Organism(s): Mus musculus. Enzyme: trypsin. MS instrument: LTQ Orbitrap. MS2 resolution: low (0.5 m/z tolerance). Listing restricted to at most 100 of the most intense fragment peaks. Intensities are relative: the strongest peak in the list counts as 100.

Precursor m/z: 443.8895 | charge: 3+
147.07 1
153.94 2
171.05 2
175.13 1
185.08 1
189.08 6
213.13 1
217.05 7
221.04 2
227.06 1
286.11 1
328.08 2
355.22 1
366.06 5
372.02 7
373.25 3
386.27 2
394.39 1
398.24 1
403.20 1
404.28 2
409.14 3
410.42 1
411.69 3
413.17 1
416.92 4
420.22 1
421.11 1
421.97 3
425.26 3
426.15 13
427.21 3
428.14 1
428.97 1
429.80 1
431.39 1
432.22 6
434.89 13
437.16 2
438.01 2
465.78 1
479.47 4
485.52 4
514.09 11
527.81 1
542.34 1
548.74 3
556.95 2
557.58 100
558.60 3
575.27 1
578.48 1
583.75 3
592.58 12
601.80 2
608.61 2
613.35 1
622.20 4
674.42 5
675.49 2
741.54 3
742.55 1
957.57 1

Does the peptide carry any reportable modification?
Nope.

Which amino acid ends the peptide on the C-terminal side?
K, that is, lysine.

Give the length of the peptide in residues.
Residue count: 12.

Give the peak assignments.
416.92	y7++
485.52	y8++
514.09	y9++
557.58	y10++
372.02	y10+++
217.05	b2
479.47	b9++
592.58	b11++
189.08	a2

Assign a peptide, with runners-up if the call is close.
SESGHRGFVPEK
P(correct): 99%

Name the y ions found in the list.
y7, y8, y9 and y10.

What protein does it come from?
Thyroid hormone receptor-associated protein 3 (Thrap3, Q569Z6), residues 505 to 516.

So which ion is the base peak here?
m/z 557.58, ion y10++, the last 10 residues (SGHRGFVPEK), charge 2+.

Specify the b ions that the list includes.
b2, b9 and b11.